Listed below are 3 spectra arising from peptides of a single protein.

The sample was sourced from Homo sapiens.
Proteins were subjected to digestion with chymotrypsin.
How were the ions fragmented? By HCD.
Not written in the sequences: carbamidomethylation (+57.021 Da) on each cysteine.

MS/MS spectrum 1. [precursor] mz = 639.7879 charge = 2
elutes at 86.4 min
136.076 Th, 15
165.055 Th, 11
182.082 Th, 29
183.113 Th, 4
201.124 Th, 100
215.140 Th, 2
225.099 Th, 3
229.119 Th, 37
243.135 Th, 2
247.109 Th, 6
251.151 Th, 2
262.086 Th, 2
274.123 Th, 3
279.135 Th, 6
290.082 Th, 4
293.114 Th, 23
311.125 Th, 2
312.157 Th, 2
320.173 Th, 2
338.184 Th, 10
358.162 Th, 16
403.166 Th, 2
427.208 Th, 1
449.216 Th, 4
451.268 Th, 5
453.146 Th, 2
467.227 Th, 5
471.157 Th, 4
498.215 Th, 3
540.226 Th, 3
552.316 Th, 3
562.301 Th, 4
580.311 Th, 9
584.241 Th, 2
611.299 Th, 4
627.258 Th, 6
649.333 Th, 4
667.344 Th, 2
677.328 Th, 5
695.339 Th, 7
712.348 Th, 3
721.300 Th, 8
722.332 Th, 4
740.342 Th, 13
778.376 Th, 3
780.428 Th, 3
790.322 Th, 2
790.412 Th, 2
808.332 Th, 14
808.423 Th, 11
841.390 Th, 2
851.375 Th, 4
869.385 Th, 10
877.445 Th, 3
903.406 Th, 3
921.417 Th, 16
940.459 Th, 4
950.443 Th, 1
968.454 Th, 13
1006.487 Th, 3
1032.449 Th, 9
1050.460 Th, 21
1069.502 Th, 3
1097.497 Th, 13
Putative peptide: DLELSHLCEY [99%]
Assigned peaks: {"a2+": 201.124, "b2+": 229.119, "y1+": 182.082, "y2-H2O+": 293.114, "y8+": 1050.460, "y7+": 921.417, "b3+": 358.162, "immonium Y": 136.076, "y6+": 808.332, "b9+": 1097.497, "b8+": 968.454, "b7+": 808.423, "internal LSH": 338.184, "y8-H2O+": 1032.449, "y5+": 721.300, "b6+": 695.339, "internal LSHL": 451.268, "b6-H2O+": 677.328, "internal ELSH": 467.227, "internal CE": 290.082, "y3+": 471.157, "a8+": 940.459, "internal SHLC": 498.215, "internal SH": 225.099, "a7+": 780.428, "internal HLCE": 540.226, "a9+": 1069.502, "internal LC": 274.123, "y7-H2O+": 903.406, "internal HL": 251.151, "y2+": 311.125, "a6+": 667.344, "internal LE": 243.135, "internal LE-CO": 215.140, "y4+": 584.241, "y6-H2O+": 790.322, "internal LCE": 403.166, "y3-H2O+": 453.146, "internal LSH-H2O": 320.173, "internal CE-CO": 262.086, "b7-H2O+": 790.412, "b8-H2O+": 950.443}

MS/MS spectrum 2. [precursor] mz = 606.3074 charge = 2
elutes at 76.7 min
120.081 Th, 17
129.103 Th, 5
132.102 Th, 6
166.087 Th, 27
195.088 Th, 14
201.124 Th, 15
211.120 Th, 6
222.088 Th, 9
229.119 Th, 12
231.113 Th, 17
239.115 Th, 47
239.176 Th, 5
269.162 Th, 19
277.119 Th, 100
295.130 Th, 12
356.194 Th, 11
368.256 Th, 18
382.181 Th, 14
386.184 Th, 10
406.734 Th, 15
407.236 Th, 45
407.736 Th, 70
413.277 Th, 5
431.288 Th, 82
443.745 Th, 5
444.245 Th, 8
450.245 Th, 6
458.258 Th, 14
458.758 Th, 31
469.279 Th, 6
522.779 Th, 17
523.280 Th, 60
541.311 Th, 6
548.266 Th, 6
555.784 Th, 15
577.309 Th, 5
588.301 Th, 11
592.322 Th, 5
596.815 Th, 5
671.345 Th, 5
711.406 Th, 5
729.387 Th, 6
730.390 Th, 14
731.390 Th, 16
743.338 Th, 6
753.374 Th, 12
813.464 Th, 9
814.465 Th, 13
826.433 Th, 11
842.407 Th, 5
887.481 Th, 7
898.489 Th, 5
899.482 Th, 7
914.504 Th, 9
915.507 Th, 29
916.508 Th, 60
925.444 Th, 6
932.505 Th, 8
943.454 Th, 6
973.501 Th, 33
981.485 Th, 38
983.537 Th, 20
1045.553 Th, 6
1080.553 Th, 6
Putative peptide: THFDLELSHL [99%]
Assigned peaks: {"b2+": 239.115, "y8+": 973.501, "y2+": 269.162, "immonium F": 120.081, "y9++": 555.784, "y3+": 356.194, "y7+": 826.433, "b3+": 386.184, "b8+": 943.454, "b8-H2O+": 925.444, "y1+": 132.102, "b6+": 743.338, "a2+": 211.120, "y4+": 469.279, "y6+": 711.406}

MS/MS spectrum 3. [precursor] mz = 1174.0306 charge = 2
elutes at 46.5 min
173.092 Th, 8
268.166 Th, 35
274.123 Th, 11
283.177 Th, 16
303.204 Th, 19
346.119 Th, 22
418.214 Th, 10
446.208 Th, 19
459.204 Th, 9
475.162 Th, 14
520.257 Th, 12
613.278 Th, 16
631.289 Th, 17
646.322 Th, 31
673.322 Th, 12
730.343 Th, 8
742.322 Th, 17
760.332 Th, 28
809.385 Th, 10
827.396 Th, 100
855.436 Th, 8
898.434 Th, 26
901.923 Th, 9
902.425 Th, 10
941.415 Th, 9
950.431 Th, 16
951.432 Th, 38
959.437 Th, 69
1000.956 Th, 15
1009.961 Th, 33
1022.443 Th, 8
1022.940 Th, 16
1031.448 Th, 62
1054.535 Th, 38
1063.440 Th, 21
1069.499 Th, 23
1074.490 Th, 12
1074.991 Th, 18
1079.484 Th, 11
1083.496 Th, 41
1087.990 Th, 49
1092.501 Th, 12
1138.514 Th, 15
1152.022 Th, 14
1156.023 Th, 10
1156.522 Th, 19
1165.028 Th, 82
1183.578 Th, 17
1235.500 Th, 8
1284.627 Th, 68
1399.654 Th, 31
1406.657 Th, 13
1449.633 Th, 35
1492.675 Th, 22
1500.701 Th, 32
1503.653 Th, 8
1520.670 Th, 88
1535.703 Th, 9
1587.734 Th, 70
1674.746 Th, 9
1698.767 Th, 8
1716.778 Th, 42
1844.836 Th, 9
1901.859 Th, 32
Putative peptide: ATLCGQESTDTERAPGKDTFY [99%]
Assigned peaks: {"y7+": 827.396, "b14+": 1520.670, "precursor-H2O++": 1165.028, "y14+": 1587.734, "b18++": 959.437, "y11+": 1284.627, "y18++": 1031.448, "y19++": 1087.990, "y15+": 1716.778, "b20++": 1083.496, "y9+": 1054.535, "y17++": 951.432, "b13+": 1449.633, "b3-H2O+": 268.166, "b19++": 1009.961, "y17+": 1901.859, "y13+": 1500.701, "internal PGKDTF": 646.322, "y12+": 1399.654, "b7+": 760.332, "y8+": 898.434, "internal CGQ": 346.119, "a14+": 1492.675, "b10+": 1063.440, "b4+": 446.208, "b20-NH3++": 1074.991, "b7-H2O+": 742.322, "b6+": 631.289, "y10+": 1183.578, "internal PGK": 283.177, "b6-H2O+": 613.278, "b18-H2O++": 950.431, "y18-NH3++": 1022.940, "y20++": 1138.514, "b19-H2O++": 1000.956, "internal CGQE": 475.162, "b20-H2O++": 1074.490, "y5+": 673.322, "internal LC": 274.123, "y19-NH3++": 1079.484, "b17++ isotope": 902.425, "a4+": 418.214, "y7-H2O+": 809.385, "b16+": 1674.746, "y16+": 1844.836, "internal LCGQ": 459.204, "b17++": 901.923, "b14-NH3+": 1503.653, "y6+": 730.343, "b2+": 173.092, "y15-H2O+": 1698.767, "y18-H2O++": 1022.443}

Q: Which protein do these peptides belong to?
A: Mannan-binding lectin serine protease 2 (MASP2, O00187).

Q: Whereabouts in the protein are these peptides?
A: THFDLELSHL (62-71), DLELSHLCEY (65-74), ATLCGQESTDTERAPGKDTFY (87-107).

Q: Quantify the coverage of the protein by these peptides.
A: covered=34; length=686 residues; coverage=5%